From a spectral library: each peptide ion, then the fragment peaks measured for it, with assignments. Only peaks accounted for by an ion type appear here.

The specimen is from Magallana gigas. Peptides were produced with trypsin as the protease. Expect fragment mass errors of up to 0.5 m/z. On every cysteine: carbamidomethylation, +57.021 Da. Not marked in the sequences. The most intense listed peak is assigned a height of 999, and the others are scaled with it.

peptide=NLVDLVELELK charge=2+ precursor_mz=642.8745
200.2	105	a(2)
228.2	141	b(2)
327.3	250	b(3)
389.4	96	y(3)
442.4	72	b(4)
502.4	149	y(4)
529.4	74	y(9)(2+)
538.3	107	b(5)-17
555.3	161	b(5)
585.9	172	y(10)(2+)
614.4	73	y(5)-17
631.5	342	y(5)
632.5	105	y(5) iso1
633.7	254	parent-18(2+)
730.6	252	y(6)
731.6	77	y(6) iso1
766.6	65	b(7)-17
783.6	138	b(7)
843.6	120	y(7)
896.5	67	b(8)
958.6	875	y(8)
959.6	276	y(8) iso1
1025.5	103	b(9)
1057.6	999	y(9)
1058.7	311	y(9) iso1
Confidence: 99%